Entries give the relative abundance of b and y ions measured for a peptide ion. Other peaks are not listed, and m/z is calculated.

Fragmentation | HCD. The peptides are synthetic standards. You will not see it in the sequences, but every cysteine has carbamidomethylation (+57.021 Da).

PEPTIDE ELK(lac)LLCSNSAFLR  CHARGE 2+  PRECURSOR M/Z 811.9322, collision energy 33
175.12 = 87 y1
243.13 = 19 b2
288.20 = 23 y2
435.27 = 14 y3
443.25 = 100 b3
506.31 = 13 y4
556.33 = 17 b4
593.34 = 17 y5
707.38 = 18 y6
794.42 = 59 y7

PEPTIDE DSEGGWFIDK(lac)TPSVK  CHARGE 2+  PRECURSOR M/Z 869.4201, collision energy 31
147.11 = 72 y1
203.07 = 14 b2
246.18 = 8 y2
332.11 = 7 b3
333.21 = 3 y3
389.13 = 2 b4
430.27 = 100 y4
446.15 = 25 b5
531.31 = 35 y5
632.23 = 13 b6
646.85 = 1 y10^2
703.87 = 3 y12^2
731.43 = 29 y6
779.30 = 11 b7
846.46 = 67 y7
959.54 = 97 y8
1106.61 = 65 y9
1292.69 = 17 y10
1349.71 = 6 y11
1406.73 = 1 y12

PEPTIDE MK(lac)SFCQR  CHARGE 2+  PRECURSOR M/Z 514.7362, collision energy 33
175.12 = 56 y1
303.18 = 25 y2
332.16 = 100 b2
419.20 = 34 b3

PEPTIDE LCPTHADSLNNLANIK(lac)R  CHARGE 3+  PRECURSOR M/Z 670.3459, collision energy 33
175.12 = 17 y1
301.68 = 1 y4^2
340.66 = 2 b6^2
375.24 = 12 y2
488.32 = 10 y3
602.36 = 39 y4
668.82 = 16 b12^2
673.40 = 100 y5
769.41 = 5 y13^2
786.48 = 20 y6
819.93 = 1 y14^2
868.46 = 6 y15^2
900.53 = 14 y7
1014.57 = 9 y8
1127.65 = 2 y9
1214.69 = 3 y10
1329.71 = 5 y11
1400.75 = 4 y12

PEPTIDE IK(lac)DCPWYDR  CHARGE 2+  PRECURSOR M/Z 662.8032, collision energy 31
175.12 = 100 y1
290.15 = 12 y2
314.21 = 27 b2
343.66 = 14 b5^2
368.67 = 3 y5^2
429.23 = 12 b3
453.21 = 12 y3
575.75 = 15 b8^2
606.26 = 3 y8^2
639.29 = 9 y4
736.34 = 37 y5
872.40 = 1 b6
1211.52 = 3 y8